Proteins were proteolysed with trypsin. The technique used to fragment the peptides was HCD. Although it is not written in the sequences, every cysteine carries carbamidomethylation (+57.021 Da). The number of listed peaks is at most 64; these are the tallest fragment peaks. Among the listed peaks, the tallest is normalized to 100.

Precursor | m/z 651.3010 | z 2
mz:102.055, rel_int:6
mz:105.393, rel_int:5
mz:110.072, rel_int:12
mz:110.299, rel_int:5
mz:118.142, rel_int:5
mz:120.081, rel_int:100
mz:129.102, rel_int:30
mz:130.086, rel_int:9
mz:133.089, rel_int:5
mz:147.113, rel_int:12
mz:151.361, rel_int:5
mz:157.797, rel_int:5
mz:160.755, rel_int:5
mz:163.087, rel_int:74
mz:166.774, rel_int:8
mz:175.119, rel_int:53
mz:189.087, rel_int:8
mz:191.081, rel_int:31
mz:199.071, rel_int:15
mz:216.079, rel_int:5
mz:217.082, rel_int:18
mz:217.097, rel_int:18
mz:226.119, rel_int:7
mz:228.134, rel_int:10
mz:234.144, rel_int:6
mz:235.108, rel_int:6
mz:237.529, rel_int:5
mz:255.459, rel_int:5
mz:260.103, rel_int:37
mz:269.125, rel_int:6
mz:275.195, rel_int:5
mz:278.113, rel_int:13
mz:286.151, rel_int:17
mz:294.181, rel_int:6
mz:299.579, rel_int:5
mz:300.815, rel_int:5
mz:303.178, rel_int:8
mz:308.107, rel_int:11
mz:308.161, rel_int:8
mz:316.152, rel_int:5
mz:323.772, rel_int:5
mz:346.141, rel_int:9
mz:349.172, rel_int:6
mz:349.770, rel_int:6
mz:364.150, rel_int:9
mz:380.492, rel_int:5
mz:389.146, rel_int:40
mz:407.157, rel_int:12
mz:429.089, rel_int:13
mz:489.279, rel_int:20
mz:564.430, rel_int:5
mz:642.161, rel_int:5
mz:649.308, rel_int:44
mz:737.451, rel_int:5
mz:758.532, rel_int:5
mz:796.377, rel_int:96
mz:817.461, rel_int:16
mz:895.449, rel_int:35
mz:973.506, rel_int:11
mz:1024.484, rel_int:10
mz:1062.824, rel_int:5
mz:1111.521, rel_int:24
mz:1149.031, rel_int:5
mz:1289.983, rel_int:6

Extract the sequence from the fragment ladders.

The 2+ precursor ion, m/z 651.3010, has neutral mass 1300.587 Da.

Take water plus a proton (19.018) as the start and read the y series from the C-terminus:
y1 175.119: +156.101 = R
y2 303.178: +128.059 = Q
y4 489.279: +186.101 = perhaps S + V (order unknown)
y5 649.308: +160.029 = C(+57.02)
y6 796.377: +147.069 = F
y7 895.449: +99.072 = V
y8 1024.484: +129.035 = E
y9 1111.521: +87.037 = S
MH+ exceeds the last y ion by 190.07, corresponding to F with the terminal +43.01

b series (read from the N-terminus; start 1.007, a proton):
b1 191.081: +190.074 = F with the terminal +43.01
b2 278.113: +87.032 = S
b3 407.157: +129.044 = E

Together the steps give (carb)-FSEVFC(186.101 Da)QR, with each open stretch written as its mass.

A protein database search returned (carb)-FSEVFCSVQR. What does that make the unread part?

186.101 Da is SV, whose residues add up to 186.100.
Its calculated mass is 1300.587 Da, and the precursor gives 1300.587.

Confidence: near certain
Peak annotations: [(120.081, "imm. F"), (796.377, "y6+"), (163.087, "a1+"), (175.119, "y1+"), (649.308, "y5+"), (389.146, "b3-H2O+"), (260.103, "b2-H2O+"), (895.449, "y7+"), (191.081, "b1+"), (1111.521, "y9+"), (489.279, "y4+"), (217.082, "internal-SE"), (286.151, "y2-NH3+"), (199.071, "internal-SE-H2O"), (278.113, "b2+"), (407.157, "b3+"), (308.107, "internal-FC"), (1024.484, "y8+"), (228.134, "internal-VQ"), (189.087, "internal-SE-CO"), (303.178, "y2+"), (102.055, "imm. E"), (316.152, "y5-H2O++")]